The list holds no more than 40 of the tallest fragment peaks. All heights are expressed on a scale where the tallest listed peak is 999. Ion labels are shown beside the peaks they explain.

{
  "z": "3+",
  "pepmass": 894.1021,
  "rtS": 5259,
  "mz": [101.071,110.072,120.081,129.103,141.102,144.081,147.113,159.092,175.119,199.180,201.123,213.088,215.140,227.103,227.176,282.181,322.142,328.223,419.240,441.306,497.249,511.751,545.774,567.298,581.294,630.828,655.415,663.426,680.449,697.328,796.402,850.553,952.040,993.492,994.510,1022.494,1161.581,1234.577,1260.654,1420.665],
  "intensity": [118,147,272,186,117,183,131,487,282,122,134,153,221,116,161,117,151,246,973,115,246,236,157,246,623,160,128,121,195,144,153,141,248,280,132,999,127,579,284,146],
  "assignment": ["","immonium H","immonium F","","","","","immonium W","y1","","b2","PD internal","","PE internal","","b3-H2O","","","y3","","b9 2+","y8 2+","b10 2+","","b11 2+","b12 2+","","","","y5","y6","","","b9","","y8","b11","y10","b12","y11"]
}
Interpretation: ISVFGTHHNPAVWPDPEVYDPFR (prob. 99%)
PTMs: none
Precursor error: -1.0 ppm
Cleavages seen: 11 of 22
Observed mass: 2679.284 Da
Order taken from the database: I1-S2, V3-N9, P14-D15, P16-E17, Y19-D20, P21-F22

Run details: Species: Homo sapiens. Method used for fragmentation: HCD.